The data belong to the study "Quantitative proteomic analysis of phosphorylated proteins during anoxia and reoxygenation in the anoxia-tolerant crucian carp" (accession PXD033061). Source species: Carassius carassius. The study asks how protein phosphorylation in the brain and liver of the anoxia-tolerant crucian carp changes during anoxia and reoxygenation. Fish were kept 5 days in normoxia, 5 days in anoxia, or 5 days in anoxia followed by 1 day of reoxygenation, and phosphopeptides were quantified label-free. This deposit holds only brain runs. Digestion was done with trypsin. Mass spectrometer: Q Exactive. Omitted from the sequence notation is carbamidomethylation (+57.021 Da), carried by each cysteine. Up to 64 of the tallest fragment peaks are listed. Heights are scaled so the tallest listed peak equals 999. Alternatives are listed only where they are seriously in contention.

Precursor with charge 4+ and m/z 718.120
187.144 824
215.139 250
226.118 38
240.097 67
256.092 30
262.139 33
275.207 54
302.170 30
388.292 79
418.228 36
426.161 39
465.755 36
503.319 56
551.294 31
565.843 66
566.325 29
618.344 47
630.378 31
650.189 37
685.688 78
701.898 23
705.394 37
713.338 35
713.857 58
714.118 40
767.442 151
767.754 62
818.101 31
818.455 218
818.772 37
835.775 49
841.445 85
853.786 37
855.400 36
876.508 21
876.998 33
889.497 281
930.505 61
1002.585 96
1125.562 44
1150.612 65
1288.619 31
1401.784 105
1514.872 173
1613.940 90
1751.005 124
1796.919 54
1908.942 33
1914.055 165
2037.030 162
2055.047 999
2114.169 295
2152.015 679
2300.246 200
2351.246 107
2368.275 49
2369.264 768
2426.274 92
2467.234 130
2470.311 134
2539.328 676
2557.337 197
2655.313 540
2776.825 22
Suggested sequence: TLSTS(ph)GESLYHVLGVDKLATVDDIKK (confidence 0.50); TLST(ph)SGESLYHVLGVDKLATVDDIKK (confidence 0.35); TLSTSGES(ph)LYHVLGVDKLATVDDIKK (confidence 0.10)
Precursor neutral mass: 2868.451 Da
Ions assigned, taking the likeliest candidate:
y2 275.207
y3 388.292
y4 503.319
y5 618.344
y7 818.455
y8 889.497
y9 1002.585
y10^2 565.843
y13 1401.784
y14 1514.872
y15 1613.940
y16 1751.005
y17 1914.055
y19 2114.169
y19^3 705.394
y21 2300.246
y21^2 1150.612
y22 2467.234
y24 2655.313
b2 215.139
b3 302.170
y22-H3PO4 2369.264
y23-H3PO4 2470.311
y24-H3PO4 2557.337
b20-H3PO4 2055.047
a2 187.144
p-NH3^4 713.857